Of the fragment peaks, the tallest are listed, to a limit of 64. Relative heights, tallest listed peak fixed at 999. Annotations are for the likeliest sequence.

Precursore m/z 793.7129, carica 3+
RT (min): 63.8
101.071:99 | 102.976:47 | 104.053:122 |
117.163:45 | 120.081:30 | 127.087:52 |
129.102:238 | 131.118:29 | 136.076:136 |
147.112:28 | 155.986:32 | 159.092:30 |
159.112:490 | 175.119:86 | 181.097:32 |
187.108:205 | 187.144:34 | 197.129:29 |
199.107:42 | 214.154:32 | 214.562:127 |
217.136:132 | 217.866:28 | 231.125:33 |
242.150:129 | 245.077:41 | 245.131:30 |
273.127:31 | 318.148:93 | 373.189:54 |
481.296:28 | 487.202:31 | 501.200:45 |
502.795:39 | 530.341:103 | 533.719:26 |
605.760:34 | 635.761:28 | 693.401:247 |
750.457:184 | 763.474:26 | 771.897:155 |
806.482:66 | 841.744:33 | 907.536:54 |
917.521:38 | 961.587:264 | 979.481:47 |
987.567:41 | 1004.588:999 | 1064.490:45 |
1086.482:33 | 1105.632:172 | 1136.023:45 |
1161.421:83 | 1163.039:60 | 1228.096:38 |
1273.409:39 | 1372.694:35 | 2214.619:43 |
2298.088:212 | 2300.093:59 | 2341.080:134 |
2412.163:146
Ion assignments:
| m/z | ion |
|---|---|
| 175.119 | y1+ +R |
| 530.341 | y4+ +AK(carb)L |
| 693.401 | y5+ +Y |
| 806.482 | y6+ +I |
| 907.536 | y7+ +T |
| 1004.588 | y8+ +P |
| 502.795 | y8++ |
| 1105.632 | y9+ +T |
| 501.200 | b8++ |
| 1161.421 | b9+ +C(cam) |
| 987.567 | y8-NH3+ |
| 104.053 | imm(M) |
| 136.076 | imm(Y) |
Proposed peptide: KHNNC(cam)M(ox)AEC(cam)LTPTIYAK(carb)LR - 90%
Calculated monoisotopic mass: 2378.1293 Da
Precursor mass error: -5.2 ppm
Intensity explained: 36%
Bonds covered: 9 of 18
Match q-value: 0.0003
From protein: Creatine kinase S-type, mitochondrial (Ckmt2, Q6P8J7)
Stretches of unproven order: K1-E8, A16-L18

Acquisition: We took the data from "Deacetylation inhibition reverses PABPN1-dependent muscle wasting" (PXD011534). Source organism: Mus musculus. The study asks how reduced PABPN1 levels cause muscle wasting by comparing proteome and acetylome of mouse muscles expressing shRNA against PABPN1 with control muscles. Acetylated peptides were enriched with anti-acetyl-lysine beads and analysed alongside total proteomes. Experimental condition: genotype: PABPN1 knockdown (shRNA); extract: acetyl-lysine peptide enrichment. Digestion was done with trypsin. MS instrument: Q Exactive.